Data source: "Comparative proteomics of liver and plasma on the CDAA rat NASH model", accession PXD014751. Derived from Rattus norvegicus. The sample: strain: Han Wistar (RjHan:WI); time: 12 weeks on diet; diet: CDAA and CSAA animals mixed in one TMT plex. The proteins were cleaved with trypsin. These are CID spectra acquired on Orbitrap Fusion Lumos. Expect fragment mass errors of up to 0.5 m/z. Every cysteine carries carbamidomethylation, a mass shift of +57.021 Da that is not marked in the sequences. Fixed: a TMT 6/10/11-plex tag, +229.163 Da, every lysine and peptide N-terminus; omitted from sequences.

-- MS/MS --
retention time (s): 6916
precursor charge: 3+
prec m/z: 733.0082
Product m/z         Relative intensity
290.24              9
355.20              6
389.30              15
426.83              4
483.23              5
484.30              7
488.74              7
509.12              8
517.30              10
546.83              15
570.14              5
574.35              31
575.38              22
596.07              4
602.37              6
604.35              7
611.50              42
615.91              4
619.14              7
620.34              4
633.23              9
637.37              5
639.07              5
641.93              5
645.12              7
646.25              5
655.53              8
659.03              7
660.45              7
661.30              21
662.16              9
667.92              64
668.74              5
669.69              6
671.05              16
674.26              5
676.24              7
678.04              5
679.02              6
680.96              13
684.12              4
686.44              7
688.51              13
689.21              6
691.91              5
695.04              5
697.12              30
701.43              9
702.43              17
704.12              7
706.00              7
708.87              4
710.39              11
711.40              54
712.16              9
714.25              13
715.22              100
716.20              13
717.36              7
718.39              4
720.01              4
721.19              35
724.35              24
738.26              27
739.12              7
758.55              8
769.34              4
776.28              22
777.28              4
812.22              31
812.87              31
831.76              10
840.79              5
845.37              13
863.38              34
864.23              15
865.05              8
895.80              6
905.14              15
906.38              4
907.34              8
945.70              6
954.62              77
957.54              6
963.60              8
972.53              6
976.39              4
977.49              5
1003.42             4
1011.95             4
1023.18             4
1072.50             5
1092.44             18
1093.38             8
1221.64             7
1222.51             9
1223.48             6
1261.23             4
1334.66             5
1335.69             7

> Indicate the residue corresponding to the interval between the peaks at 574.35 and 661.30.
The interval measures 86.95 and matches serine (S), residue mass 87.03.

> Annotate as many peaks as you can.
290.24: y2, 389.30: y3, 517.30: y4, 574.35: y5, 661.30: y6, 776.28: y7, 863.38: y8, 976.39: y9, 488.74: y9++, 738.26: b4, 1092.44: b8, 546.83: b8++, 1221.64: b9, 611.50: b9++, 1334.66: b10, 667.92: b10++, 711.40: b11++, 905.14: b15++, 954.62: b16++, 845.37: y8-H2O, 702.43: b11-H2O++, 831.76: b14-H2O++, 710.39: a4, 812.22: y15++ or b13++, 662.16: y6 M+1, 739.12: b4 M+1, 777.28: y7 M+1, 864.23: y8 M+1, 1093.38: b8 M+1

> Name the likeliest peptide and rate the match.
ETDYPAGEELSDSGQVDR
Confidence: 0.99
Could also be: none found

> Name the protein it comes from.
C-Jun-amino-terminal kinase-interacting protein 4 (Spag9, A0A0G2K6E8), residues 807 to 824 (not unique: other genes encoding it, 1).

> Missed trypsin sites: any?
No missed sites.

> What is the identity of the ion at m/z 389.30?
The ion y3 accounts for m/z 389.30: the last 3 residues (VDR), charge 1+.

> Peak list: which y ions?
y2, y3, y4, y5, y6, y7, y8 and y9.